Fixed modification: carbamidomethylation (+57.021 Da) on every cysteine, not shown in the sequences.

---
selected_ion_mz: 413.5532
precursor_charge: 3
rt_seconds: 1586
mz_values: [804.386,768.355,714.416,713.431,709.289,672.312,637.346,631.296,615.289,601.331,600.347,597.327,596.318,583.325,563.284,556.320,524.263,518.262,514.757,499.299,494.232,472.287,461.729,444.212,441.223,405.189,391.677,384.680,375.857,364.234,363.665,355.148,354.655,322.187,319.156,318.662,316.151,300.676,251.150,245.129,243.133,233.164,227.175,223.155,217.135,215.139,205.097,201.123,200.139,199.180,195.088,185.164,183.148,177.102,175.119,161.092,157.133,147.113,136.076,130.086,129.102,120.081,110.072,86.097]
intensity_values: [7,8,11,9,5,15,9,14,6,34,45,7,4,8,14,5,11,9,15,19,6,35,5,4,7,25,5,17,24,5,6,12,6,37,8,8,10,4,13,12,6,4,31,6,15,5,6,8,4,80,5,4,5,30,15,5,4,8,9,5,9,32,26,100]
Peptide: IPFIHHGDFR (prob. 0.99)
PTMs: none; Monoisotopic mass: 1237.6356 Da; Matched intensity: 36%; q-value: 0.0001; Measured neutral mass: 1237.638 Da; Residues the ladder does not order: G7-D8
Fragment ions: 175.119 y1, 322.187 y2, 494.232 y4, 631.296 y5, 316.151 y5++, 768.355 y6, 384.680 y6++, 441.223 y7++, 514.757 y8++, 563.284 y9++, 375.857 y9+++, 183.148 a2, 86.097 Imm-L/I, 110.072 Imm-H, 120.081 Imm-F

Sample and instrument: The sample is from Psylliodes chrysocephalus. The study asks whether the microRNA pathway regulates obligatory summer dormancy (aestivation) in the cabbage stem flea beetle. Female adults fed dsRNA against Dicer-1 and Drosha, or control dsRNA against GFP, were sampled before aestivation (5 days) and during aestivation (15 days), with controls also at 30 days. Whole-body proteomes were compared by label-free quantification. Experimental condition: material: whole body, adult females (pool of 4). The protease here was trypsin. Fragment spectra were generated by HCD and measured on Q Exactive.